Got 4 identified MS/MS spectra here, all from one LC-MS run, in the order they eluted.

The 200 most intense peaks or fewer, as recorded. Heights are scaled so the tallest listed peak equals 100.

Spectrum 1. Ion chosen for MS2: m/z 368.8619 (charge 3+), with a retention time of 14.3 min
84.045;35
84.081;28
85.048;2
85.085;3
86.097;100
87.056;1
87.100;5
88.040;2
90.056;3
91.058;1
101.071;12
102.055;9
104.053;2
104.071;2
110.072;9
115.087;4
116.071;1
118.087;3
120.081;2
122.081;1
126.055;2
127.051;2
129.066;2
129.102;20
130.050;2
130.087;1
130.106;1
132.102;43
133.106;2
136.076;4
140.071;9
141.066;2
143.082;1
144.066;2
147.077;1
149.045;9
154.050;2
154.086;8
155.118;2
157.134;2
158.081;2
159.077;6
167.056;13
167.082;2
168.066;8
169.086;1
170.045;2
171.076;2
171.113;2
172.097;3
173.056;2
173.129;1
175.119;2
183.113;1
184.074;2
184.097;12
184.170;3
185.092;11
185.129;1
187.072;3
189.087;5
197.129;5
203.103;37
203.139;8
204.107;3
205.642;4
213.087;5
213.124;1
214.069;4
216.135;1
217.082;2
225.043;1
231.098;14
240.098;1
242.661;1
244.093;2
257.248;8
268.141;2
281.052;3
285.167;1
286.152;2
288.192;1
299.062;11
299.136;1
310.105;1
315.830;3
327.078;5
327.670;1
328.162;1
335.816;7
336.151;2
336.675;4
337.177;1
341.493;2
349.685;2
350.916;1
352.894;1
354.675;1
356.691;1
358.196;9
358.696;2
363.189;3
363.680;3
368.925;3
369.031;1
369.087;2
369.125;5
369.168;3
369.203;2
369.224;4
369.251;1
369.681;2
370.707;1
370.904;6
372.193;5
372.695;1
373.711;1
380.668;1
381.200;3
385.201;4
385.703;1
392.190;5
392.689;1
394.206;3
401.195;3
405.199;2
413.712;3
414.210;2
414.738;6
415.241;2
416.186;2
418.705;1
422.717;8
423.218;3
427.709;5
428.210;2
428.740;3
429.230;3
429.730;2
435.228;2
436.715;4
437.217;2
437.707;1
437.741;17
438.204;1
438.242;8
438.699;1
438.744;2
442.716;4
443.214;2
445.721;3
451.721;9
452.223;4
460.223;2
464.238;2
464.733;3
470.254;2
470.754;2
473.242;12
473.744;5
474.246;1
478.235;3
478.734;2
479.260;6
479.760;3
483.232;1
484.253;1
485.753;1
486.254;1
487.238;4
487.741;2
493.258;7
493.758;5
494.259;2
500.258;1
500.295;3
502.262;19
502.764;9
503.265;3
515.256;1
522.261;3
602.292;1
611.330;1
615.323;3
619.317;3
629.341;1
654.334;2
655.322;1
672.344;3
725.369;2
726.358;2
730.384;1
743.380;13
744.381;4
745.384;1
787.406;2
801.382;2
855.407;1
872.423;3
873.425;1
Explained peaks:
132.102 y1
203.139 y2
373.711 y7++
437.741 y8++
502.262 y9++
231.098 b2
515.256 b4
602.292 b5
730.384 b6
787.406 b7
394.206 b7++
451.721 b8++
487.238 b9++
185.129 y2-H2O
428.740 y8-H2O++
429.230 y8-NH3++
493.258 y9-H2O++
213.087 b2-H2O
356.691 b6-H2O++
385.201 b7-H2O++
442.716 b8-H2O++
478.235 b9-H2O++
203.103 a2
363.189 parent-NH3+++
244.093 int. GDA
414.210 int. EQR
500.295 int. QRSK
84.045 immonium E-H2O
84.081 immonium K-NH3
86.097 immonium L/I
88.040 immonium D
101.071 immonium Q
102.055 immonium E
85.048 immonium E-H2O 13C
85.085 immonium K-NH3 13C
87.100 immonium L/I 13C
133.106 y1 13C
204.107 a2 13C
385.703 b7-H2O++ 13C
429.730 y8-NH3++ 13C
438.242 y8++ 13C
438.744 y8++ 13C2
443.214 b8-H2O++ 13C
452.223 b8++ 13C
478.734 b9-H2O++ 13C
487.741 b9++ 13C
493.758 y9-H2O++ 13C
494.259 y9-H2O++ 13C2
502.764 y9++ 13C
503.265 y9++ 13C2
Match: TEQRSKGDAL
Assignment confidence: 99%
Order not shown by the fragments: none

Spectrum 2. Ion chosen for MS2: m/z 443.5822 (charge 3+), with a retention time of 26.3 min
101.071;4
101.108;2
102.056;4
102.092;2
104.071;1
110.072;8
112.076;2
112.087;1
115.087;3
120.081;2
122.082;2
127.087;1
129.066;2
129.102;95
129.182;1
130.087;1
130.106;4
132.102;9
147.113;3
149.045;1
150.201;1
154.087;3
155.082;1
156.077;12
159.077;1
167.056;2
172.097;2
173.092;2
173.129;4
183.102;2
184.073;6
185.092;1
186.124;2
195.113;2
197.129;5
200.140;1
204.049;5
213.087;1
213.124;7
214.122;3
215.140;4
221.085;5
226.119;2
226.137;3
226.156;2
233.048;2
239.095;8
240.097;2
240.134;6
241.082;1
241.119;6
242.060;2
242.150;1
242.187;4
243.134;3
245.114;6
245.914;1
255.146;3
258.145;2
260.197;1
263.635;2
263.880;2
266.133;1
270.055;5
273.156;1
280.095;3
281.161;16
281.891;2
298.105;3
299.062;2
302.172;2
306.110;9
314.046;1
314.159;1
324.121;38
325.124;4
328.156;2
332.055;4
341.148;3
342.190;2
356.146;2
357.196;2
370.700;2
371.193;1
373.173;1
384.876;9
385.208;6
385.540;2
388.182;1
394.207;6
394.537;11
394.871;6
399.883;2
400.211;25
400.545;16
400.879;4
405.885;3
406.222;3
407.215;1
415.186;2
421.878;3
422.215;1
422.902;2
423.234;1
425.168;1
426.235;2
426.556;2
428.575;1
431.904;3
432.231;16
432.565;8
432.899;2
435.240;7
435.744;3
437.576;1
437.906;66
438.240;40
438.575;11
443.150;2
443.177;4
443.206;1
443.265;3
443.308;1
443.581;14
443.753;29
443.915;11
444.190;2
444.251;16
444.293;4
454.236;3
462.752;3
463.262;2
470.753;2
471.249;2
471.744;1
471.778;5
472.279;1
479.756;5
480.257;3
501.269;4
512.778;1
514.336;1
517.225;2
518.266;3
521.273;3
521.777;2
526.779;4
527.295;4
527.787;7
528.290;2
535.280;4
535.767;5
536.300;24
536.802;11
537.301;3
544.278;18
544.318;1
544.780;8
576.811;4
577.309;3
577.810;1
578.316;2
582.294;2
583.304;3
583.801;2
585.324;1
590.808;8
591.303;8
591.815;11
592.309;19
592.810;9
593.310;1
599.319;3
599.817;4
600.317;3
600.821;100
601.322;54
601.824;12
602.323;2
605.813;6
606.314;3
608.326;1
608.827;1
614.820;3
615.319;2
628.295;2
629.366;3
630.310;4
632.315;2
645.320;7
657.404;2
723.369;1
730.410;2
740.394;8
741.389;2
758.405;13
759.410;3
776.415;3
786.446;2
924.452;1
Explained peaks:
132.102 y1
544.318 y4
657.404 y5
786.446 y6
471.778 y7++
536.300 y8++
600.821 y9++
258.145 b2
599.319 b9++
242.150 y2-H2O
243.134 y2-NH3
371.193 y3-NH3
527.295 y4-NH3
463.262 y7-NH3++
527.787 y8-NH3++
591.815 y9-H2O++
592.309 y9-NH3++
240.134 b2-H2O
241.119 b2-NH3
185.092 b3-H2O++
263.635 b4-NH3++
328.156 b5-NH3++
462.752 b7-NH3++
526.779 b8-NH3++
590.808 b9-NH3++
101.108 a1
437.576 parent-H2O+++
437.906 parent-NH3+++
443.581 parent+++
101.071 immonium Q
102.056 immonium E
112.087 immonium R-NH3
438.240 parent-NH3+++ 13C
438.575 parent-NH3+++ 13C2
443.915 parent+++ 13C
444.251 parent+++ 13C2
472.279 y7++ 13C
528.290 y8-NH3++ 13C
536.802 y8++ 13C
537.301 y8++ 13C2
592.810 y9-NH3++ 13C
593.310 y9-NH3++ 13C2
599.817 b9++ 13C
600.317 b9++ 13C2
601.322 y9++ 13C
601.824 y9++ 13C2
602.323 y9++ 13C3
Match: KEEREIRQQL
Assignment confidence: 99%
Order not shown by the fragments: R7-Q9

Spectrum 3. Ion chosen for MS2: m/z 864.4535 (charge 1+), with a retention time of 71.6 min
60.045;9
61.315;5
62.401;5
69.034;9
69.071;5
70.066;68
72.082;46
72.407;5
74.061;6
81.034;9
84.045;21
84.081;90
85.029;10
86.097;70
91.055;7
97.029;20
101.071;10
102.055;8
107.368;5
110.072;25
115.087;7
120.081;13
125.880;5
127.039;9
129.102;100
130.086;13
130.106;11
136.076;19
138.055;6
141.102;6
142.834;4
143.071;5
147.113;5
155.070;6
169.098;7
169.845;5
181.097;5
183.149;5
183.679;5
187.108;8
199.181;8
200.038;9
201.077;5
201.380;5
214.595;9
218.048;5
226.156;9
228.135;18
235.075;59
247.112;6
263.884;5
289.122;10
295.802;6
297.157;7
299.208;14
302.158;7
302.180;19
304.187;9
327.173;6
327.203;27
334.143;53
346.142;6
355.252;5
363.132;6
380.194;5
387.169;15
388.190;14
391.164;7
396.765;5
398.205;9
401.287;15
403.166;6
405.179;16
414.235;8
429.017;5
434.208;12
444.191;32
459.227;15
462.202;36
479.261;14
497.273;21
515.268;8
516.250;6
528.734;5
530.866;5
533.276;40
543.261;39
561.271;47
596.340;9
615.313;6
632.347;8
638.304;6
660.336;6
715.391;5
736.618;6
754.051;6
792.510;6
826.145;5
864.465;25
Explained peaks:
304.187 y3
235.075 b2
334.143 b3
405.179 b4
462.202 b5
561.271 b6
660.336 b7
187.108 y2-H2O
387.169 b4-H2O
398.205 b5-CH4SO
444.191 b5-H2O
497.273 b6-CH4SO
543.261 b6-H2O
596.340 b7-CH4SO
60.045 a1
434.208 a5
533.276 a6
632.347 a7
228.135 int. VAG
327.203 int. VAGV
72.082 immonium V
Match: SM[Oxidation]VAGVVSV
Assignment confidence: 99%
Order not shown by the fragments: S1-M2, S8-V9

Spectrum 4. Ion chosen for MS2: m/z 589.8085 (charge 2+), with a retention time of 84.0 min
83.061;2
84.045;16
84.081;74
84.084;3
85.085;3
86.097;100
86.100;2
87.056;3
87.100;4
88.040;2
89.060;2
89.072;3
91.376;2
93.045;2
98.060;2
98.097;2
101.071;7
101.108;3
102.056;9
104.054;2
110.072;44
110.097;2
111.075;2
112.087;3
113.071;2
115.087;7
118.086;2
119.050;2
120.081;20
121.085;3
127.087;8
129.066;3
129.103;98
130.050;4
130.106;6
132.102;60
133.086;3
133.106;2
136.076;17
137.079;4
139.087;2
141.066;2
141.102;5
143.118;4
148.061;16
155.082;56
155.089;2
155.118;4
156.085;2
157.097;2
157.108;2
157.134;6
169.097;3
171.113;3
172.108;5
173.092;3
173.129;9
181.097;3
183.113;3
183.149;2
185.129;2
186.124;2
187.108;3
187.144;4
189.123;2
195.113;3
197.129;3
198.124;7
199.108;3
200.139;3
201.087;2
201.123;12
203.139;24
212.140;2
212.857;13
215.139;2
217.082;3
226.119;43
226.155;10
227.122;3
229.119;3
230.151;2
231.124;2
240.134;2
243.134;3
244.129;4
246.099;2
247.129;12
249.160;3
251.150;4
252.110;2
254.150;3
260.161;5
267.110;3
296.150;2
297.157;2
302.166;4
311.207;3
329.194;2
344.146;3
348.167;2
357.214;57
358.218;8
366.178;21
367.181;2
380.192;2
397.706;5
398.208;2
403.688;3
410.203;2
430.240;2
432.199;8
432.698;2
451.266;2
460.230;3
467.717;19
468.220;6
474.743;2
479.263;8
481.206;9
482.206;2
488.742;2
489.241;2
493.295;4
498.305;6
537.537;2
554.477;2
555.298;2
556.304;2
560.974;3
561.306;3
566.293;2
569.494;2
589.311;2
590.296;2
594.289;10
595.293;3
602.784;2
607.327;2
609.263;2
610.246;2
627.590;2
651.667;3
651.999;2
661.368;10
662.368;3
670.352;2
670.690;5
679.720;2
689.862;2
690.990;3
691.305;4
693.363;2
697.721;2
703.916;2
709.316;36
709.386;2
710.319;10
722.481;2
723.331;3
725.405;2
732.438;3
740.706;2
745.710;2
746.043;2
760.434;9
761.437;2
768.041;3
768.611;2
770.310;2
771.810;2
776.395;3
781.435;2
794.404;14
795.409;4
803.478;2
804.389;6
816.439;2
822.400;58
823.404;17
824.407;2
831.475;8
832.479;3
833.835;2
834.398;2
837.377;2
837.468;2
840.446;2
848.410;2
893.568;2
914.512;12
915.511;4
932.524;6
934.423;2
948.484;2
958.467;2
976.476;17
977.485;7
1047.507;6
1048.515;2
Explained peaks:
132.102 y1
203.139 y2
260.161 y3
357.214 y4
229.119 b2
366.178 b3
479.263 b4
594.289 b5
709.316 b6
822.400 b7
460.230 b8++
976.476 b9
488.742 b9++
1047.507 b10
185.129 y2-H2O
348.167 b3-H2O
691.305 b6-H2O
804.389 b7-H2O
958.467 b9-H2O
201.123 a2
451.266 a4
566.293 a5
794.404 a7
948.484 a9
101.071 int. GA-CO
127.087 int. PG-CO
129.066 int. GA
155.082 int. PG
226.119 int. PGA
251.150 int. HL
267.110 int. EH
344.146 int. LDD
380.192 int. EHL
481.206 int. HLDD
84.045 immonium E-H2O
86.097 immonium L/I
88.040 immonium D
102.056 immonium E
110.072 immonium H
87.100 immonium L/I 13C
111.075 immonium H 13C
133.106 y1 13C
156.085 int. PG 13C
227.122 int. PGA 13C
358.218 y4 13C
367.181 b3 13C
482.206 int. HLDD 13C
489.241 b9++ 13C
595.293 b5 13C
710.319 b6 13C
795.409 a7 13C
823.404 b7 13C
824.407 b7 13C2
977.485 b9 13C
1048.515 b10 13C
Match: VEHLDDLPGAL
Assignment confidence: 99%
Order not shown by the fragments: V1-E2

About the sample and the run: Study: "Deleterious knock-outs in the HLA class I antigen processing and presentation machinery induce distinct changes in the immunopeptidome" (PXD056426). The sample material stems from Homo sapiens. The sample: strain: HAP1; material: cultured cells; extract: HLA class I immunopeptides (W6/32 immunoprecipitation). No protease step here; the peptides were measured undigested. The spectra come from Q Exactive HF, and fragmentation was by HCD.